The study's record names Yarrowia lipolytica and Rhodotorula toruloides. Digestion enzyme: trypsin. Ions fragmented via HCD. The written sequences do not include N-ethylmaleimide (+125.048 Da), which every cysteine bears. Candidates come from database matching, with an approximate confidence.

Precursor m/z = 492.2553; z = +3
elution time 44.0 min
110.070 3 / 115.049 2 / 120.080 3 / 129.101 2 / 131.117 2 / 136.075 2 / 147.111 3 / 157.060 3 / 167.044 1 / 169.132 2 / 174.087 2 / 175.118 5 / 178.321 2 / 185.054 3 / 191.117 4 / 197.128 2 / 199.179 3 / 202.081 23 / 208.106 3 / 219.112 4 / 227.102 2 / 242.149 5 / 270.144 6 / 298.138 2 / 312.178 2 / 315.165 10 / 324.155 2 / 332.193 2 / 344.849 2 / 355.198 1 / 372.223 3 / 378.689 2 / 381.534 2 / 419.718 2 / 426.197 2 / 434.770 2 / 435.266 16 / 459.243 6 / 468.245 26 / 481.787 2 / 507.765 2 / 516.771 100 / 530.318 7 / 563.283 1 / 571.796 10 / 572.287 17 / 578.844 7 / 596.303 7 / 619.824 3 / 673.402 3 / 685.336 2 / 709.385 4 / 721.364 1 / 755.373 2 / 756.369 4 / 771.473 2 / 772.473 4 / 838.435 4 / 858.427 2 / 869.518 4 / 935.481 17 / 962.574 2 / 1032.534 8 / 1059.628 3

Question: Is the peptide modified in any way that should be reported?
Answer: The answer is no.

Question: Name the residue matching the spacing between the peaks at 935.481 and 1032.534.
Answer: Between the peaks lies a gap of 97.053, matching proline (P), for which the residue mass is 97.053.

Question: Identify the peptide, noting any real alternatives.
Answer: SNLQPPELHFHR
Estimated probability: 99%

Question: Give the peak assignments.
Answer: 516.771: y8++, 468.245: y7++, 202.081: b2+, 572.287: y9-NH3++, 935.481: y7+, 315.165: b3+, 571.796: y9-H2O++, 1032.534: y8+, 596.303: y4+, 459.243: y3+, 175.118: y1+, 242.149: internal-LQ, 709.385: y5+, 838.435: y6+, 120.080: immonium F, 185.054: b2-NH3+, 110.070: immonium H, 298.138: b3-NH3+, 312.178: y2+, 426.197: b4-NH3+, 227.102: internal-PE, 507.765: y8-H2O++, 174.087: a2+, 324.155: internal-PPE, 419.718: y6++, 355.198: y5++, 721.364: internal-PPELHF